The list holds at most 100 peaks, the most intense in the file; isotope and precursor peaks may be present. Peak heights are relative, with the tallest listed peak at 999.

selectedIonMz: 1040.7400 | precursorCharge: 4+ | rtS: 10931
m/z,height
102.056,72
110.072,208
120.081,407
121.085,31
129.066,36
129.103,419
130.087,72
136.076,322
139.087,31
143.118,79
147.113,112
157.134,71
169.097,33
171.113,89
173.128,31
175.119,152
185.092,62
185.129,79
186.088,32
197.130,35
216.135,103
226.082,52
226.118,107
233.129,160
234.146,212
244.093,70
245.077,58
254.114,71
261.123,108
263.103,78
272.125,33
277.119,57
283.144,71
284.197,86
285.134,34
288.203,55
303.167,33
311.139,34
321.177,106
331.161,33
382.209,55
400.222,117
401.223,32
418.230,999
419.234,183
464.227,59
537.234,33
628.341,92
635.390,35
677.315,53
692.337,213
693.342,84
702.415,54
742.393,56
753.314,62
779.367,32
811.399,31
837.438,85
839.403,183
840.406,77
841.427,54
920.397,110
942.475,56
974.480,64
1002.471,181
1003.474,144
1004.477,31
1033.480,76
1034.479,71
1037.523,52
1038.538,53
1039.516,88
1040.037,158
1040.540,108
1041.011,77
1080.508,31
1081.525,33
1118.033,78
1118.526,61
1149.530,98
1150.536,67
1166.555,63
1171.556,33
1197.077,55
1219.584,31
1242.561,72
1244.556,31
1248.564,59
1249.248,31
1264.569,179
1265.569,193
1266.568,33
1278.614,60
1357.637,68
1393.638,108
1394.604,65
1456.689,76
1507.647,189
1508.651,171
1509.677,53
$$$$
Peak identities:
y1	147.113
y2	234.146
y3	321.177
y4	418.230
y7	677.315
y9	920.397
y10	1033.480
y33(4+)	1004.477
b4	464.227
b6	692.337
b7	839.403
b8	1002.471
b9	1149.530
b10	1264.569
b12	1507.647
b26(3+)	1080.508
y1-H2O	129.103
y1-NH3	130.087
y2-H2O	216.135
y3-H2O	303.167
y4-H2O	400.222
y14-NH3(2+)	779.367
a8	974.480
int PS	185.092
int EN-H2O	226.082
int PY-CO	233.129
int EN	244.093
int DE	245.077
int PSS-H2O	254.114
int PY	261.123
int DF	263.103
int PSS	272.125
int FE	277.119
int FY-CO	283.144
int FH	285.134
int FY	311.139
int PYFE	537.234
imm. E	102.056
imm. H	110.072
imm. F	120.081
imm. Y	136.076
imm. F M+1	121.085
y4-H2O M+1	401.223
y4 M+1	419.234
b6 M+1	693.342
b7 M+1	840.406
b8 M+1	1003.474
y10 M+1	1034.479
b9 M+1	1150.536
b10 M+1	1265.569
b10 M+2	1266.568
b12 M+1	1508.651
Call: SGYRIDFYFDENPYFENKVLSKEFHLNESGDPSSK isolated at M+1, probability 65%; SGYRIDFYFDENPYFEN(+0.98)KVLSKEFHLNESGDPSSK, probability 25%
Source protein: Protein SET (SET, Q01105); Location: 133-167; Taxon: Homo sapiens; Neutral mass: 4158.931 Da (M+1 peak)

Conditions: Source organism: Homo sapiens. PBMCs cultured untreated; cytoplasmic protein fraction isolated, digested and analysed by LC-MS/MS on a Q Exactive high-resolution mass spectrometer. The sample: material: peripheral blood mononuclear cells; treatment: untreated control; extract: cytoplasmic proteins; method: LC-MS/MS, Q Exactive. Peptides were generated by digestion with trypsin. Note that fragmentation was by HCD.